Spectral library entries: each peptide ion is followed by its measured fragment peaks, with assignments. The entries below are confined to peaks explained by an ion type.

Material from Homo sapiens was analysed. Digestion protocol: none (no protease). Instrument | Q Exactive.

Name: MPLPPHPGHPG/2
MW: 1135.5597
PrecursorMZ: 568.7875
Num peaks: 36
86.097 11 immonium L/I
104.053 17 immonium M
110.072 13 immonium H
173.092 31 y2
183.149 11 int(PL-CO)
195.088 1 int(GH)
195.113 1 int(PP)
201.106 11 a2
211.144 7 int(PL)
229.101 12 b2
235.119 8 int(PH)
292.141 17 y3-H2O
310.151 4 y3
324.174 11 b3-H2O
332.172 5 int(PPH)
342.185 36 b3
367.173 3 y4
389.193 2 int(PHPG)
429.199 4 int(HPGH)
439.239 2 b4
445.258 1 int(LPPH)
464.226 36 y5
486.246 3 int(PPHPG)
503.273 2 y10^2
526.253 6 int(PHPGH)
542.308 2 int(PLPPH)
601.286 20 y6
623.306 31 int(PPHPGH)
645.356 1 a6
673.349 2 b6
698.338 23 y7
795.391 100 y8
908.473 8 y9
936.485 3 a9
964.480 3 b9
1005.535 4 y10
P(correct): 99%

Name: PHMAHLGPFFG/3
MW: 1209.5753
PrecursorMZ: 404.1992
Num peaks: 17
86.097 9 immonium L/I
110.072 9 immonium H
120.081 100 immonium F
127.087 3 int(GP-CO)
155.081 4 int(GP)
207.124 2 a2
223.109 6 y2
235.118 15 b2
340.144 4 int(HMA)
344.177 1 b6^2
363.676 2 b7-H2O^2
437.200 2 b4
574.255 27 b5
687.339 3 b6
716.366 3 a7
744.365 49 b7
841.416 10 b8
P(correct): 99%